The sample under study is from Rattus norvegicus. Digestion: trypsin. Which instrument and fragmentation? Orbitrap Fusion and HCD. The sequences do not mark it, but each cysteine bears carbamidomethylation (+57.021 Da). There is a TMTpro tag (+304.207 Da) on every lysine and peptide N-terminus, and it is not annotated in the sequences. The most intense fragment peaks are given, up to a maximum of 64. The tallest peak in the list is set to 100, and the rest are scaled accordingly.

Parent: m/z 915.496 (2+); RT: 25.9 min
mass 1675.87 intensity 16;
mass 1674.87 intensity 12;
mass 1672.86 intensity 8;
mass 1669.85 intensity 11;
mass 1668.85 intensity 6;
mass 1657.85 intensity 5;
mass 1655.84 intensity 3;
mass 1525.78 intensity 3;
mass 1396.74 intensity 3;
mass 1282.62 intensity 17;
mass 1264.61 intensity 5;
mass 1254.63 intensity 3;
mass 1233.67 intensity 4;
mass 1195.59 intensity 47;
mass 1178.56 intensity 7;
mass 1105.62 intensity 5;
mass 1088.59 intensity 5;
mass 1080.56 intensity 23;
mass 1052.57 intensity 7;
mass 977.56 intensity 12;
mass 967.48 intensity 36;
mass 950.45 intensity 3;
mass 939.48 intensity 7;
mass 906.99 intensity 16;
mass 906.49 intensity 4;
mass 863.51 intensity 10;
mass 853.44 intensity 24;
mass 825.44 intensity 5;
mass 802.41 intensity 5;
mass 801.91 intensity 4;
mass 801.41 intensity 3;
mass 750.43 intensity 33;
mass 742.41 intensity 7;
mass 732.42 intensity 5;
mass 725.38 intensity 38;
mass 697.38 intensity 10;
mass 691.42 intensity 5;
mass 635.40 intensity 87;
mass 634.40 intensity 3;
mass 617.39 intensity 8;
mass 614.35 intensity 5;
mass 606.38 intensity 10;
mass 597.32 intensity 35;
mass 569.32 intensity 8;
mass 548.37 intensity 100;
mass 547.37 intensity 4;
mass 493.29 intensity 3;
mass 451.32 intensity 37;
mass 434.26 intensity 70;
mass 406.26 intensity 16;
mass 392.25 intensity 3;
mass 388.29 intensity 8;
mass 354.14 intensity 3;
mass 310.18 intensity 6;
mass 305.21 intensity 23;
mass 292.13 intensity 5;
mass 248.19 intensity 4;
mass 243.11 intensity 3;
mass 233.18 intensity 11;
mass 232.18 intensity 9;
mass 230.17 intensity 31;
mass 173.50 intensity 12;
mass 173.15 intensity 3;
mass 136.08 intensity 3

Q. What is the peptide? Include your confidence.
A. {"EYQQNIDSPK": "99%"}

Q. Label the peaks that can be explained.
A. 548.37 = y2, 635.40 = y3, 434.26 = b1, 1195.59 = b7, 725.38 = b3, 451.32 = y1, 967.48 = b5, 597.32 = b2, 750.43 = y4, 853.44 = b4, 305.21 = tag ion, 1080.56 = b6, 1282.62 = b8, 906.99 = p-NH3++, 406.26 = a1, 977.56 = y6, 697.38 = a3, 863.51 = y5, 569.32 = a2, 617.39 = y3-H2O, 1052.57 = a6, 939.48 = a5, 1178.56 = b7-NH3, 825.44 = a4, 1088.59 = y7-NH3, 1105.62 = y7, 1264.61 = b8-H2O, 292.13 = YQ internal, 732.42 = y4-H2O, 906.49 = p-H2O++, 1233.67 = y8, 1396.74 = y9, 1254.63 = a8, 243.11 = QN internal, 950.45 = b5-NH3, 136.08 = immonium Y